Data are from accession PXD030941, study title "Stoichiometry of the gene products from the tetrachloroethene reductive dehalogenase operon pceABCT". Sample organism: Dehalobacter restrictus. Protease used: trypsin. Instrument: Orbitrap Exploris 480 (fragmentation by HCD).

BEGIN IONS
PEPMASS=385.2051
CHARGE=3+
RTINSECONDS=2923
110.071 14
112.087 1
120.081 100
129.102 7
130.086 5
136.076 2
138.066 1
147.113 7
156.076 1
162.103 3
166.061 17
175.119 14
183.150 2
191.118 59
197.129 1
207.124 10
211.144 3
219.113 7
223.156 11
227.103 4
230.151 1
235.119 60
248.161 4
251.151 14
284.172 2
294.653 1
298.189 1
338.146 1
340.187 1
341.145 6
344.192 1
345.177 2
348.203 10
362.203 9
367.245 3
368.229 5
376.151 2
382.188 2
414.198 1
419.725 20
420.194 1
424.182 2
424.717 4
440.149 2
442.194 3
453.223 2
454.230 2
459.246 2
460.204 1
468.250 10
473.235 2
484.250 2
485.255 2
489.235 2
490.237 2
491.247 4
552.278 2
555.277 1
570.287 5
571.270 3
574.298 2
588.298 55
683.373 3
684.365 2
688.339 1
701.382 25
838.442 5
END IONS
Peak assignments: imm(H) at 110.071; imm(F) at 120.081; y1-18 at 129.102; y1-17 at 130.086; y1 at 147.113; internal LP-28 at 183.150; a2 at 191.118; internal PH-28 at 207.124; internal LP at 211.144; b2 at 219.113; internal HL-28 at 223.156; internal PE at 227.103; y2-18 at 230.151; internal PH at 235.119; y2 at 248.161; internal HL at 251.151; y5^2+ at 294.653; internal LPE at 340.187; internal PEN at 341.145; y3-18 at 344.192; y3-17 at 345.177; internal PHL at 348.203; y3 at 362.203; internal FPH at 382.188; y7^2+ at 419.725; internal PENT at 442.194; b4 at 453.223; internal LPEN at 454.230; y8-18^2+ at 459.246; y8^2+ at 468.250; y4-18 at 473.235; y4 at 491.247; y5-18 at 570.287; y5-17 at 571.270; internal PHLPE at 574.298; y5 at 588.298; y6-18 at 683.373; internal PHLPEN at 688.339; y6 at 701.382; y7 at 838.442
Best candidate: AFPHLPENTK [high]
Mods: none | Precursor error: +0.6 ppm | Intensity explained: 86% | From protein: 3-isopropylmalate dehydratase large subunit (leuC, A0A857DJJ4) | Location: 274-283 | Protein's organism: Dehalobacter restrictus | Neutral mass: 1152.593 Da | Cleavage: one end was not made by the enzyme | Order not shown by the fragments: A1-F2